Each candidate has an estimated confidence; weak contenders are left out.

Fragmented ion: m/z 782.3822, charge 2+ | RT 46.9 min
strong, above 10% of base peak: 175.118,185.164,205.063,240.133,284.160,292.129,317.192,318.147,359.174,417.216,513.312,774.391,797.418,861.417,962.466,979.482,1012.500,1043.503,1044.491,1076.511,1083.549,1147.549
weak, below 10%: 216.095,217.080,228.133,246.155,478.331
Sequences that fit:
* TCLVANTSNM(+15.99)PVAAR, very strong
Chemical formula: C63H110N20O22S2
Calculated monoisotopic mass: 1562.7545 Da
Precursor error: -3.0 ppm
Share of listed intensity explained: 73%
Neutral mass: 1562.750 Da
Residues the ladder does not order: T1-C2, N9-M10, P11-V12
Fragment ions: y1 175.118; b2 205.063; internal NT 216.095; y2 246.155; y3 317.192; b3 318.147; b4 417.216; y5 513.312; y7 774.391; y8-CH4SO 797.418; y8 861.417; y9 962.466; y10 1076.511; y11-CH4SO 1083.549; y11 1147.549

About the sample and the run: The sample was digested using trypsin. Measured on Q Exactive.